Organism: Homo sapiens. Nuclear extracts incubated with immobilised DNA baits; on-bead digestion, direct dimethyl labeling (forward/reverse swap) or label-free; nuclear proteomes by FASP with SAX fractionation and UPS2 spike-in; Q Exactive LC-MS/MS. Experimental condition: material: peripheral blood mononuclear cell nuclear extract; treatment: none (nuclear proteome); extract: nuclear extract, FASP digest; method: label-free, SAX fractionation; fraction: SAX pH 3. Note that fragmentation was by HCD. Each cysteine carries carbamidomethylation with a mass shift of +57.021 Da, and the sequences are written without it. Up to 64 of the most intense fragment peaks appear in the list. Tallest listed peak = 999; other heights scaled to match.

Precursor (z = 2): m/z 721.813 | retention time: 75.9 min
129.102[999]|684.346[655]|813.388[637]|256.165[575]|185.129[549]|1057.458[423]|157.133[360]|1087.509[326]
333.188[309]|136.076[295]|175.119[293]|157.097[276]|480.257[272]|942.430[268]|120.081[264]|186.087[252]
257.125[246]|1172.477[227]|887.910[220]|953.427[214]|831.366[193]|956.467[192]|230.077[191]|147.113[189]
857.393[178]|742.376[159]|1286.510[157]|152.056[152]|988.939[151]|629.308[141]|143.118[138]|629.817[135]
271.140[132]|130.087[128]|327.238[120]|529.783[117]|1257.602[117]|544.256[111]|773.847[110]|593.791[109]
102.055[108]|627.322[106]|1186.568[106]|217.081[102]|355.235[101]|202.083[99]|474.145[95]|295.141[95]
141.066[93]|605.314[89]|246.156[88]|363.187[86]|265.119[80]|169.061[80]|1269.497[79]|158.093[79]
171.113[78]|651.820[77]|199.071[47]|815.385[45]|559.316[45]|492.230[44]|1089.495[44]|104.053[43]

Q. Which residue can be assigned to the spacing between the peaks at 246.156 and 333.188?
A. Between the peaks lies a gap of 87.032, matching serine (S), for which the residue mass is 87.032.

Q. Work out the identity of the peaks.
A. 175.119 = y1 +R, 246.156 = y2 +A, 333.188 = y3 +S, 480.257 = y4 +F, 627.322 = y5 +F, 684.346 = y6 +G, 813.388 = y7 +E, 942.430 = y8 +E, 1057.458 = y9 +N(deam), 1172.477 = y10 +D, 157.097 = b2 +GV, 271.140 = b3 +N, 158.093 = y1-NH3, 1269.497 = y11-NH3, 129.102 = a2, 202.083 = int(ND-CO), 230.077 = int(ND), 295.141 = int(FF), 474.145 = int(NDN(deam)E), 102.055 = E immonium, 120.081 = F immonium

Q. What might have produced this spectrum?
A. {"GVNDN(deam)EEGFFSAR": "firm, 99%"}